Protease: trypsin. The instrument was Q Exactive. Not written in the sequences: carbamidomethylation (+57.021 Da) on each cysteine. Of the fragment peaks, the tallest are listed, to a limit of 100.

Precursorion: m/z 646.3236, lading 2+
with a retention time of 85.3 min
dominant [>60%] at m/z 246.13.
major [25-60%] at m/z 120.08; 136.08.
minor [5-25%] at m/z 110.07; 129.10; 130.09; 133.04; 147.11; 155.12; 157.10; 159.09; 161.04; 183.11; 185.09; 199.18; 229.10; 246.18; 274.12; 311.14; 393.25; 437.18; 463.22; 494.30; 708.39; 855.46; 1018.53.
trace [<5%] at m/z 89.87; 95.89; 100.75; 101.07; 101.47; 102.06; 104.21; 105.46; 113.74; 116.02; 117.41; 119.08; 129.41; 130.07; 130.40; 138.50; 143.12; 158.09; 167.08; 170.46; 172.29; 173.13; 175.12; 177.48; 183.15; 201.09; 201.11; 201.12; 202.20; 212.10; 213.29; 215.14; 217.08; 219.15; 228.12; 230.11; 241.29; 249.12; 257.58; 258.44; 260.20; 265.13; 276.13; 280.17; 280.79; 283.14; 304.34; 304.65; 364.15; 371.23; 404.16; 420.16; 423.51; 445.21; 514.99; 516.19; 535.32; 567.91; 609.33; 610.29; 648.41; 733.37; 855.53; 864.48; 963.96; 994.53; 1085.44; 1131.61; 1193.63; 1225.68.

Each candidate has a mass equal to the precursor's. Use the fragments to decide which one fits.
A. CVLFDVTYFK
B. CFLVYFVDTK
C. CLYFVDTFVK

Candidate C. Per candidate, the matched b and y ions number 2 for A, 3 for B and 11 for C.

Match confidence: 0.99
Ions assigned: a2 at 246.13; imm Y at 136.08; imm F at 120.08; b2 at 274.12; y8 at 1018.53; a1 at 133.04; y1-H2O at 129.10; y1 at 147.11; y7 at 855.46; y1-NH3 at 130.09; y2 at 246.18; y4 at 494.30; y6 at 708.39; y3 at 393.25; internal YF at 311.14; b3 at 437.18; internal FVDT at 463.22; internal YF-CO at 283.14; y5 at 609.33; internal TF at 249.12; internal DT at 217.08; internal DTF at 364.15; y9 at 1131.61